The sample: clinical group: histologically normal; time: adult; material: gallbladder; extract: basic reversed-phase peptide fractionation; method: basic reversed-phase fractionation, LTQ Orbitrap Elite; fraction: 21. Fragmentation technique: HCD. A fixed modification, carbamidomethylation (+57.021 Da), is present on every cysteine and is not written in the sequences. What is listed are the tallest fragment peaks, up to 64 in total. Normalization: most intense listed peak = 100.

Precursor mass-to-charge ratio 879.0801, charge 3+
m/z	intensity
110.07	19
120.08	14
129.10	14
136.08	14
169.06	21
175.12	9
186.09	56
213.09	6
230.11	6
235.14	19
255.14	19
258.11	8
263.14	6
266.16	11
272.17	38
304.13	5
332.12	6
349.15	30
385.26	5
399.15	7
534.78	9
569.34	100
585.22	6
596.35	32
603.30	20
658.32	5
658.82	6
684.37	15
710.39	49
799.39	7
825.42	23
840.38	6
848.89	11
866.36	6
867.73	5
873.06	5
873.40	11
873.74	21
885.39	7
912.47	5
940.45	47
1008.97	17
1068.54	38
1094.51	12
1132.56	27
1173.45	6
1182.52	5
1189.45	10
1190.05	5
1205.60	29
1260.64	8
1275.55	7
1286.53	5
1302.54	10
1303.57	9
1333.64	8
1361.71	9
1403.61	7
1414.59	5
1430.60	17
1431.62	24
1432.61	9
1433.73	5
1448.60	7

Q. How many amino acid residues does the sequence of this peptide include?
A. 25 residues in total.

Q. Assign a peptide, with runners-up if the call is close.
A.
  GQYVGNPDGEGEATKGYLDDPTVPR: 99%

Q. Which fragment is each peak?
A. y1+ (175.12), y2+ (272.17), y5+ (569.34), y6+ (684.37), y7+ (799.39), y8+ (912.47), y10+ (1132.56), y12+ (1361.71), y19++ (1008.97), y21++ (1094.51), b2+ (186.09), b3+ (349.15), y2-NH3+ (255.14), b2-NH3+ (169.06), b3-NH3+ (332.12), parent-NH3+++ (873.40), int PD (213.09), int YV-CO (235.14), int GEA (258.11), int YV (263.14), int PDGE (399.15), int PDGEGE (585.22), Y immonium (136.08), parent-NH3+++ 13C (873.74)

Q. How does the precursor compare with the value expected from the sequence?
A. m/z (calc) = 879.0805; error = -0.5 ppm.